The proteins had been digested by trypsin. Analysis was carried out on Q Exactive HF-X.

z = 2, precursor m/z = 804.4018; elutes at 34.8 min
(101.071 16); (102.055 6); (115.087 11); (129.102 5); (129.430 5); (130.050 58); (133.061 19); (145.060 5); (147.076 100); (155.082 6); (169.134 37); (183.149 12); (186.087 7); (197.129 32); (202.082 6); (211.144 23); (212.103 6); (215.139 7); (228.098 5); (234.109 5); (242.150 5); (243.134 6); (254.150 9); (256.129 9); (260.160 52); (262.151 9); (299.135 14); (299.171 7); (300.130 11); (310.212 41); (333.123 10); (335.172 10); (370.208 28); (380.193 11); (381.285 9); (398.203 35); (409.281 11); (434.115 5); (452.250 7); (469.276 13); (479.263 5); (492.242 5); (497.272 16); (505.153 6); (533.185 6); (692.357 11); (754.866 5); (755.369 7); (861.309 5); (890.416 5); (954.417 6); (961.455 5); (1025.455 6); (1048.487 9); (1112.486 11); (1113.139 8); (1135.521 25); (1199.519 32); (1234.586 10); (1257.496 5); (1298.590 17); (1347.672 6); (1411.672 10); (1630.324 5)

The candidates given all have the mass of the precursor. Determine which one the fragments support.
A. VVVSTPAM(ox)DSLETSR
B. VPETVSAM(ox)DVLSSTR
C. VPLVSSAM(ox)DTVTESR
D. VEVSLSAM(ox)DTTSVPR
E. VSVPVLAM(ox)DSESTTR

Answer: C
b and y ions matched in the spectrum: 6 for A, 3 for B, 13 for C, 1 for D and 1 for E.

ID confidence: high
Marked peaks: 102.055 imm E, 169.134 a2, 197.129 b2, 262.151 y2, 310.212 b3, 381.285 a4, 409.281 b4, 492.242 y4, 692.357 y6, 754.866 y14(2+), 755.369 y14(2+)+i, 890.416 y8-64, 954.417 y8, 961.455 y9-64, 1025.455 y9, 1048.487 y10-64, 1112.486 y10, 1135.521 y11-64, 1199.519 y11, 1234.586 y12-64, 1298.590 y12, 1347.672 y13-64, 1411.672 y13